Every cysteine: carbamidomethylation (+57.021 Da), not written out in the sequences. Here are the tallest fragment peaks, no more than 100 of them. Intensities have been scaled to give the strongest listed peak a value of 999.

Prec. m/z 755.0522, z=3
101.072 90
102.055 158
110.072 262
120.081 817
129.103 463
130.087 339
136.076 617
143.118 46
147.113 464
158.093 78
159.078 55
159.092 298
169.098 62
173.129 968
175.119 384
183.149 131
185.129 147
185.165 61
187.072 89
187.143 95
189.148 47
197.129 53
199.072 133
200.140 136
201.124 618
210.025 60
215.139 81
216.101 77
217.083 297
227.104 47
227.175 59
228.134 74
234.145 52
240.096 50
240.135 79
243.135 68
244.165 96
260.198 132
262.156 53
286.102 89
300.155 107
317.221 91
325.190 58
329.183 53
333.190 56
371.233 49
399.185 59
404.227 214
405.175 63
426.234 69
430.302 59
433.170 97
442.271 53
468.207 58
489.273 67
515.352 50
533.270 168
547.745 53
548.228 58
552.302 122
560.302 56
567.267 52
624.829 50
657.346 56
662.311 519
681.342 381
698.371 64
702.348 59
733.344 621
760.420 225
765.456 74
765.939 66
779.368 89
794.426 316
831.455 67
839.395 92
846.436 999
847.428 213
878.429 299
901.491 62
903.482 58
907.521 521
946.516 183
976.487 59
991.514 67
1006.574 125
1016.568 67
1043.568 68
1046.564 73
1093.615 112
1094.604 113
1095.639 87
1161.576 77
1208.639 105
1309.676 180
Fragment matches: 175.119 [y1 +R]; 333.190 [y3 +SA]; 404.227 [y4 +A]; 533.270 [y5 +E]; 662.311 [y6 +E]; 733.344 [y7 +A]; 846.436 [y8 +I]; 1046.564 [y10 +TV]; 1161.576 [y11 +D]; 217.083 [b2 +ES]; 158.093 [y1-NH3]; 199.072 [b2-H2O]; 286.102 [b3-H2O]; 433.170 [b4-H2O]; 102.055 [a1]; 216.101 [SGA internal]; 329.183 [ISGA internal]; 426.234 [PISGA internal]; 120.081 [F immonium]
ID: ESSFPISGALLDTVIAEEASAR [almost certain]
Modifications: none
Chemical formula: C98H159N25O36
Monoisotopic mass: 2262.1380 Da
Mass error: -1.4 ppm
Matched intensity: 32%
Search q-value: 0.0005
Taxon: Trypanosoma brucei
Neutral mass: 2262.135 Da
Order not shown by the fragments: E1-S2, S3-L11, T13-V14, S20-A21

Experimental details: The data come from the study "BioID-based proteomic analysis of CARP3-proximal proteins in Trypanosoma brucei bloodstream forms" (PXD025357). Biological source: Trypanosoma brucei. Sample details: material: cells; time: bloodstream form. Digestion of the proteins employed trypsin. Instrument used: Q Exactive. Peaks come from MaxQuant's processed lists, in which most multiply charged fragments are given as 1+.